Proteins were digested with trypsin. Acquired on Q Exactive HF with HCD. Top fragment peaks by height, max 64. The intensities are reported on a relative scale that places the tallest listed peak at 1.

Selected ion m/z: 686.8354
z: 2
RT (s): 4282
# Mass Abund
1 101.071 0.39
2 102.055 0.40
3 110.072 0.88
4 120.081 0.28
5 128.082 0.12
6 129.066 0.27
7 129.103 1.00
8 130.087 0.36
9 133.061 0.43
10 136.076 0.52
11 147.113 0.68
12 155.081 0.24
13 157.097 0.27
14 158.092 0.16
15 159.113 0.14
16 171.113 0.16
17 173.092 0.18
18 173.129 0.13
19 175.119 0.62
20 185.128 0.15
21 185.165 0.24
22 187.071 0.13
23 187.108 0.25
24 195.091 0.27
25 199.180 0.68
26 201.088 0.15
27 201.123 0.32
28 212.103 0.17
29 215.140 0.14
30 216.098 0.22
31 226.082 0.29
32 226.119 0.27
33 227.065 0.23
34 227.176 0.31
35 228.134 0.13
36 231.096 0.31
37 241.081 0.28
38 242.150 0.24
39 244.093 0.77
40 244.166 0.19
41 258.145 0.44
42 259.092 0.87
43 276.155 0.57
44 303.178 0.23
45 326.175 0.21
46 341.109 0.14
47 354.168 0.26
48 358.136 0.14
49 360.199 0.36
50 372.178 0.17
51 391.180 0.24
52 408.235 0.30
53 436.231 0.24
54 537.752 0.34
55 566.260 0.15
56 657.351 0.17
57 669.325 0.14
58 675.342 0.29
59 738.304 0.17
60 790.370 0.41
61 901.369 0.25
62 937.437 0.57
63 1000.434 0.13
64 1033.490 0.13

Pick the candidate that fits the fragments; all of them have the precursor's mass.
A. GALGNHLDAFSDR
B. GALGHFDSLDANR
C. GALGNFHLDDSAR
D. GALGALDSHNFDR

Option B. b and y ion matches: 5 for A, 10 for B, 5 for C and 5 for D.

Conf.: 0.99
Peak assignments: {"a2+": 101.071, "H immonium": 110.072, "F immonium": 120.081, "b2+": 129.066, "y1-NH3+": 158.092, "y1+": 175.119, "b3+": 242.150, "y3+": 360.199, "a5+": 408.235, "b5+": 436.231, "y9++": 537.752, "y10++": 566.260, "y6+": 675.342, "y7+": 790.370, "y8+": 937.437}